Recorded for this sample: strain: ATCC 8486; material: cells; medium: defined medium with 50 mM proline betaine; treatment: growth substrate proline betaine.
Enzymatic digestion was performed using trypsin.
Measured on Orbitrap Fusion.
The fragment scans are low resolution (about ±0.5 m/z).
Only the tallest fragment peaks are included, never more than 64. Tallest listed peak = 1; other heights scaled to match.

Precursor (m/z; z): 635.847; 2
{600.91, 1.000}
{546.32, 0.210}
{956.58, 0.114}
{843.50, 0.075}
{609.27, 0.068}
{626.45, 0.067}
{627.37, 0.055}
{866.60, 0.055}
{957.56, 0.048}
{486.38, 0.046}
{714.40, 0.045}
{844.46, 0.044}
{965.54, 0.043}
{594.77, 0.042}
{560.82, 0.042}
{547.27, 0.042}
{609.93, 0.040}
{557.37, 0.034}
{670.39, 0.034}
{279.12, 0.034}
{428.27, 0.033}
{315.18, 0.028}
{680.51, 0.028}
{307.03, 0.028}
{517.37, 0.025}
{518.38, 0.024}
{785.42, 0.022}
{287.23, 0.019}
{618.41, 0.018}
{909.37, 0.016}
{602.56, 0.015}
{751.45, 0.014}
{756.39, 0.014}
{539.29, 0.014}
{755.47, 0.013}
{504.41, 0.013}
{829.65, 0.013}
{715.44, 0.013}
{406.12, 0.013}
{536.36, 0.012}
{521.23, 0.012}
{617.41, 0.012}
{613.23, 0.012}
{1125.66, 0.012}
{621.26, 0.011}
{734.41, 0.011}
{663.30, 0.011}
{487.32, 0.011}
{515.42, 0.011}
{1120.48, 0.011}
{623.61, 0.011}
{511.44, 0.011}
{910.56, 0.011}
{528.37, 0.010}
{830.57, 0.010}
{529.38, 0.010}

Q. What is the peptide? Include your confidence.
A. ASGVIEIDPLEK
Confidence in the match: 0.99

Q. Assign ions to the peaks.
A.
mz,ion
956.58,y8
843.50,y7
957.56,y8 isotope
486.38,y4
714.40,y6
844.46,y7 isotope
557.37,b6
670.39,b7
428.27,b5
315.18,b4
785.42,b8
715.44,y6 isotope
487.32,y4 isotope

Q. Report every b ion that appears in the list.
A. b4, b5, b6, b7 and b8.

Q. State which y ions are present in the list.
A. y4, y6, y7 and y8.

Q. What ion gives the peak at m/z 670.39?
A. Peak at m/z 670.39, assigned b7: the first 7 residues (ASGVIEI), charge 1+.